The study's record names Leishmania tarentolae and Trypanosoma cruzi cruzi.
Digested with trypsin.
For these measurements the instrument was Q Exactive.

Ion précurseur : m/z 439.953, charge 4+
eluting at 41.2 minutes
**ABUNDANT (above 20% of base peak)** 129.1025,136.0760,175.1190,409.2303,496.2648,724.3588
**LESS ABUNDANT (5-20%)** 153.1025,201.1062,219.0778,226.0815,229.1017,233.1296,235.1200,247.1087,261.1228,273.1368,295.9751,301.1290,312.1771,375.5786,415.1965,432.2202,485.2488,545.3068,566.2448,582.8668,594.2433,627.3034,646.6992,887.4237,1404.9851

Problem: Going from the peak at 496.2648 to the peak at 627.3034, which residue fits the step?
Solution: Spacing 131.0386 -> methionine (M), residue mass 131.0405.

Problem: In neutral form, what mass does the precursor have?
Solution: From (m/z − 1.00728) × 4 we get 1755.783 Da.

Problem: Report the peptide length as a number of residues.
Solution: It contains 14 residues.

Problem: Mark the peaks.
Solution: [(136.08, "imm Y"), (409.23, "y3+"), (175.12, "y1+"), (496.26, "y4+"), (724.36, "y6+"), (627.30, "y5+"), (312.18, "y2+"), (201.11, "PM-CO internal"), (301.13, "HY internal"), (887.42, "y7+"), (273.14, "HY-CO internal"), (235.12, "PH internal"), (229.10, "PM internal"), (261.12, "YP internal"), (219.08, "MS internal"), (233.13, "YP-CO internal")]

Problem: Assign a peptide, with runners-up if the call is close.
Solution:
#1 MKENETHYPMSPHR - 0.98